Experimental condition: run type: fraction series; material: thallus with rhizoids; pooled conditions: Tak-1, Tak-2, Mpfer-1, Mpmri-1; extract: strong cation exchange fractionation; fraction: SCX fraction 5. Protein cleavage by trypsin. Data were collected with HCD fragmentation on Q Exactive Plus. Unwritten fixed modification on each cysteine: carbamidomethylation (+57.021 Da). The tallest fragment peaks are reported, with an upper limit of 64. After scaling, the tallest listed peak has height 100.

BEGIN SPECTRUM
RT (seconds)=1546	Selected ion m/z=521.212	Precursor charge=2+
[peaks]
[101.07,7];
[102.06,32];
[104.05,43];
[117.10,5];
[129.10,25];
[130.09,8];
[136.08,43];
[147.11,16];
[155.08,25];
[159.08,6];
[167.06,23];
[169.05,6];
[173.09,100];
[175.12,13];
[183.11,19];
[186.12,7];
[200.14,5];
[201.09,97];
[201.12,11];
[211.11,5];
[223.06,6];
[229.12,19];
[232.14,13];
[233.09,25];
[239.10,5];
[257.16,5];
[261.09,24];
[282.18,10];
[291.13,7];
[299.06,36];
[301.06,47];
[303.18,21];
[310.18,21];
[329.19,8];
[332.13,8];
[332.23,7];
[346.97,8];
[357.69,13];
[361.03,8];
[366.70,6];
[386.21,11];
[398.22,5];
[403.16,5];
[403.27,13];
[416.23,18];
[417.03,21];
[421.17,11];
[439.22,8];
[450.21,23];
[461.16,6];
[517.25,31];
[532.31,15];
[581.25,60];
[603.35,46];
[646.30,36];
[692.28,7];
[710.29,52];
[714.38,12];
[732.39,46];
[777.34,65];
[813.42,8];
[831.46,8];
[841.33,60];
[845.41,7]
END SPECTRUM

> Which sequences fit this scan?
AEMEMM[Oxidation]AGR
Conf.: 98%
Other possibilities: -

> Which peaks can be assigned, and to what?
y_1 (175.12), y_2 (232.14), y_3 (303.18), y_4 (450.21), y_5 (581.25), y_5 2+ (291.13), y_6 (710.29), y_7 (841.33), y_7 2+ (421.17), b_2 (201.09), b_3 (332.13), b_4 (461.16), y_4-CH4SO (386.21), y_5-CH4SO (517.25), y_6-CH4SO (646.30), y_6-H2O (692.28), y_7-CH4SO (777.34), a_2 (173.09), Imm-E (102.06), Imm-M (104.05)

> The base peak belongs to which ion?
mz=173.09; ion=a_2; description=the first 2 residues (AE), charge 1+, minus CO

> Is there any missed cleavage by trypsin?
Zero missed sites.

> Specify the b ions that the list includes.
b2, b3 and b4.

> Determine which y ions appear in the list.
y1, y2, y3, y4, y5, y6 and y7.